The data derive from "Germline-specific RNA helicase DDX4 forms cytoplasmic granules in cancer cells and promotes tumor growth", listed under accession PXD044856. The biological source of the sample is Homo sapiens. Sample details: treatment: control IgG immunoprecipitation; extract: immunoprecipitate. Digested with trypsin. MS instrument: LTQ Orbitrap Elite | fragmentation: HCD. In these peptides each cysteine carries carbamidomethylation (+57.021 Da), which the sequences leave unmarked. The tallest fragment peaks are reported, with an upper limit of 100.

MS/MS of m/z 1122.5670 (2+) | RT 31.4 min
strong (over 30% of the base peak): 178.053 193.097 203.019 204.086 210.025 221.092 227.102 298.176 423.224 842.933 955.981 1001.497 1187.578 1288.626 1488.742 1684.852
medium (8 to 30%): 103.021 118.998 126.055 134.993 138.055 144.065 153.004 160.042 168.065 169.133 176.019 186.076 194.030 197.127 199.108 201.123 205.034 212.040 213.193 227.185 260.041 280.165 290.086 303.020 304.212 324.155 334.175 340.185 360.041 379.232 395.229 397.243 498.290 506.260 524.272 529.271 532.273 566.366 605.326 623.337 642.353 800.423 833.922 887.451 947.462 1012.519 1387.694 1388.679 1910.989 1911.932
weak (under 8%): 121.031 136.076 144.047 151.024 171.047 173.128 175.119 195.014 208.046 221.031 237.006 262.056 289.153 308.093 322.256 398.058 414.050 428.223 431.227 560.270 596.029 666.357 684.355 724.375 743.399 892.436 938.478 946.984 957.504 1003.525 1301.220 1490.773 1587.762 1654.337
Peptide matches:
- GYLPEPVTVTWNSGTLTN[Ammonia-loss]GVR (more likely than not, 70%)
Neutral mass: 2243.119 Da
Fragment annotation:
175.119 → y1
428.223 → y4
529.271 → y5
642.353 → y6
743.399 → y7
800.423 → y8
887.451 → y9
1001.497 → y10
1187.578 → y11
1288.626 → y12
1387.694 → y13
1488.742 → y14
1684.852 → y16
842.933 → y16 2+
955.981 → y18 2+
1012.519 → y19 2+
221.092 → b2
334.175 → b3
431.227 → b4
560.270 → b5
833.922 → y16-H2O 2+
946.984 → y18-H2O 2+
947.462 → y18-NH3 2+
1003.525 → y19-H2O 2+
193.097 → a2
532.273 → a5
280.165 → internal-PVT-H2O
298.176 → internal-PVT
324.155 → internal-PEP
340.185 → internal-LPE
397.243 → internal-PVTV
423.224 → internal-PEPV
498.290 → internal-PVTVT
524.272 → internal-PEPVT
623.337 → internal-PEPVTV
136.076 → imm. Y